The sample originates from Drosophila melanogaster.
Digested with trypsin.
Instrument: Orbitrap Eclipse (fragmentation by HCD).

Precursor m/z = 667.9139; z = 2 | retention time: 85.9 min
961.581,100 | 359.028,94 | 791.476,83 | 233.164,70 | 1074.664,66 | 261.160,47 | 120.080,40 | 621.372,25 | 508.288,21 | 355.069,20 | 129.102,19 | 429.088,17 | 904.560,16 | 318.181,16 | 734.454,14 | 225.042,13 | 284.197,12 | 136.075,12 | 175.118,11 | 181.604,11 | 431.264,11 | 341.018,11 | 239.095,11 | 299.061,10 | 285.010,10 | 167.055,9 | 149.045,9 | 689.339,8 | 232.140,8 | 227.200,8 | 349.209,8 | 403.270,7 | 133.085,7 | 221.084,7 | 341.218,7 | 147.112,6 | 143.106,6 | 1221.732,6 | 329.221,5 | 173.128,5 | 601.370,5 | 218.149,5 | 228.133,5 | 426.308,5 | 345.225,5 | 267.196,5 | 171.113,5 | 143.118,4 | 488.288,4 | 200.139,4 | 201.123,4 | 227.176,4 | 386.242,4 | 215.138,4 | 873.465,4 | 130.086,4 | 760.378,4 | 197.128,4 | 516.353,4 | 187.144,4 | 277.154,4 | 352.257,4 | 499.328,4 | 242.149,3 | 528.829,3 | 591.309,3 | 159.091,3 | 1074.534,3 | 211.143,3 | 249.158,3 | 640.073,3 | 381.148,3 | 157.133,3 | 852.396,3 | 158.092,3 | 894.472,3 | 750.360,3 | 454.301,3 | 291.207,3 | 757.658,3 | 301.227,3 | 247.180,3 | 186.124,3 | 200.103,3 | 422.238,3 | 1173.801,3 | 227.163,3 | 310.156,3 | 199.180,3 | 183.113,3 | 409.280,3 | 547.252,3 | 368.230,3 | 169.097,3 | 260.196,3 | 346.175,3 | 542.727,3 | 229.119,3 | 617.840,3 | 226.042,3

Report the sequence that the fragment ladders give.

Converting the precursor at m/z 667.9139 (2+) to neutral mass gives 1333.813 Da.

y ions: C-terminus first, starting mass water plus a proton (19.018):
y1 175.118: +156.100 = R
y2 232.140: +57.022 = G
y3 345.225: +113.085 = L/I
y4 508.288: +163.063 = Y
y5 621.372: +113.084 = L/I
y6 734.454: +113.082 = L/I
y7 791.476: +57.022 = G
y8 904.560: +113.084 = L/I
y9 961.581: +57.021 = G
y10 1074.664: +113.083 = L/I
y11 1221.732: +147.068 = F
The last y ion falls 113.09 short of MH+, which corresponds to L/I

The b-ion series, read from the N-terminus, with a start of 1.007 (one proton):
b2 261.160: +260.153 = maybe F + L/I; order not shown
b4 431.264: +170.104 = maybe A + V, or G + L/I; order not shown
b6 601.370: +170.106 = maybe A + V, or G + L/I; order not shown

Sequence matched: LFLGLGLLYLGR (theoretical mass 1333.812 Da). Telling L from I takes more than these masses.

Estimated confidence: 0.99
Assignments: imm. F = 120.080, imm. Y = 136.075, int. LG-CO = 143.118, y1-NH3 = 158.092, int. LG = 171.113, y1 = 175.118, int. LL-CO = 199.180, int. LL = 227.176, int. GLG = 228.133, y2 = 232.140, a2 = 233.164, int. LY-CO = 249.158, b2 = 261.160, int. LY = 277.154, int. LGL = 284.197, int. FLG = 318.181, int. LGLG = 341.218, y3 = 345.225, a4 = 403.270, b4 = 431.264, y4 = 508.288, b6 = 601.370, y5 = 621.372, y6 = 734.454, y7 = 791.476, y8 = 904.560, y9 = 961.581, y10 = 1074.664, y11 = 1221.732